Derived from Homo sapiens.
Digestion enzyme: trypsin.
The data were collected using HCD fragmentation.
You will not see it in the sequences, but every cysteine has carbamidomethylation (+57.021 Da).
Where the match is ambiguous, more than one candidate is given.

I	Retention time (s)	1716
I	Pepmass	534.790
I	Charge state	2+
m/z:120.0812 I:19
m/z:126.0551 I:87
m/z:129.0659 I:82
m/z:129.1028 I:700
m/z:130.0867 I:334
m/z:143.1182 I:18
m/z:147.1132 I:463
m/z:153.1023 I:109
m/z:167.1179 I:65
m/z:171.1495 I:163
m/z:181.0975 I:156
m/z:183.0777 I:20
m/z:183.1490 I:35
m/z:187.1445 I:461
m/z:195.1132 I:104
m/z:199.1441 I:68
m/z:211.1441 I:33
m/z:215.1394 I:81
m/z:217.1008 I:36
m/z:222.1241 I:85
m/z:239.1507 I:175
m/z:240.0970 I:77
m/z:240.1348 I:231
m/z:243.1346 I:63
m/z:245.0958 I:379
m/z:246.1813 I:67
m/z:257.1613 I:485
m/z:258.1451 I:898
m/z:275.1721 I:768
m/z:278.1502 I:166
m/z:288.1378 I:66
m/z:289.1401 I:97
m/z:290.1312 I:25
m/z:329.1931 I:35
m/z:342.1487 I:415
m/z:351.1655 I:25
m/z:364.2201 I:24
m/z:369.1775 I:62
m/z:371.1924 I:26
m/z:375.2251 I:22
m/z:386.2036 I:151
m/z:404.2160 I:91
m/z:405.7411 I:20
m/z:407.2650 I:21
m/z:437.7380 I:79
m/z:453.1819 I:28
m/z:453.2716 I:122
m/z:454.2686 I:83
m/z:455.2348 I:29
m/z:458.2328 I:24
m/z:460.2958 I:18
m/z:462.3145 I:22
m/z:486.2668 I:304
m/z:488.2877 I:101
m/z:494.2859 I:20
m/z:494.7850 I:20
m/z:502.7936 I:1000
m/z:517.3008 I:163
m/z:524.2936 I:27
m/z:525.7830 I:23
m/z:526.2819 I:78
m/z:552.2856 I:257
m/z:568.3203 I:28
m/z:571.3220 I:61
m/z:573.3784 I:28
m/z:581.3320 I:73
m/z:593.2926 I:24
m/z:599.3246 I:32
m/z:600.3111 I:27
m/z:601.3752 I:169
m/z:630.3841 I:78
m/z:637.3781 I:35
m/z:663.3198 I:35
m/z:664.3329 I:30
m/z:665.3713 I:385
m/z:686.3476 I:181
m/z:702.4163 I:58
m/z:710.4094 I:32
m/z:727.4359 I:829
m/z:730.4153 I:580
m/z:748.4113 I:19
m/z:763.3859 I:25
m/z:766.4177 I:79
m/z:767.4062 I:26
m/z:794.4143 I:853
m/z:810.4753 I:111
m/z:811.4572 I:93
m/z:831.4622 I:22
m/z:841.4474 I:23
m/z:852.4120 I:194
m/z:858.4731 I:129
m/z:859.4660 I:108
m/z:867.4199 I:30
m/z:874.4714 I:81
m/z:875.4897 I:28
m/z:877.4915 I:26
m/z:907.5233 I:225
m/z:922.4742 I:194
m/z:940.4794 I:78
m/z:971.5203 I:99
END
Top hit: PPM[+15.9949]PILEQK
P(correct): 99%
Next best: nothing close
Modified residues: oxidation on M3
Elemental formula: C48H81N11O14S
Source protein: Collagen alpha-1(XX) chain (COL20A1, Q9P218)
Taxon: Homo sapiens
Peaks accounted for: 129.1028 y1-H2O; 130.0867 y1-NH3; 147.1132 y1; 167.1179 a2; 183.1490 int(PI-CO); 195.1132 b2; 211.1441 int(PI); 215.1394 int(LE-CO); 217.1008 int(PM[+15.9949]-CO); 243.1346 int(LE); 245.0958 int(PM[+15.9949]); 257.1613 y2-H2O; 258.1451 y2-NH3; 275.1721 y2; 278.1502 b3-CH4SO; 342.1487 b3; 364.2201 y6^2+; 371.1924 int(LEQ); 386.2036 y3-H2O; 404.2160 y3; 405.7411 y7-CH4SO^2+; 437.7380 y7^2+; 453.2716 int(PILE); 454.2686 y8-CH4SO^2+; 455.2348 int(PM[+15.9949]PI); 486.2668 y8^2+; 488.2877 b5-CH4SO; 502.7936 precursor-CH4SO^2+; 517.3008 y4; 524.2936 a5; 525.7830 precursor-H2O^2+; 526.2819 precursor-NH3^2+; 552.2856 b5; 568.3203 int(PM[+15.9949]PIL); 581.3320 int(PILEQ); 601.3752 b6-CH4SO; 630.3841 y5; 637.3781 a6; 665.3713 b6; 710.4094 y6-NH3; 727.4359 y6; 730.4153 b7-CH4SO; 766.4177 a7; 794.4143 b7; 810.4753 y7-CH4SO; 858.4731 b8-CH4SO; 874.4714 y7; 907.5233 y8-CH4SO; 922.4742 b8; 971.5203 y8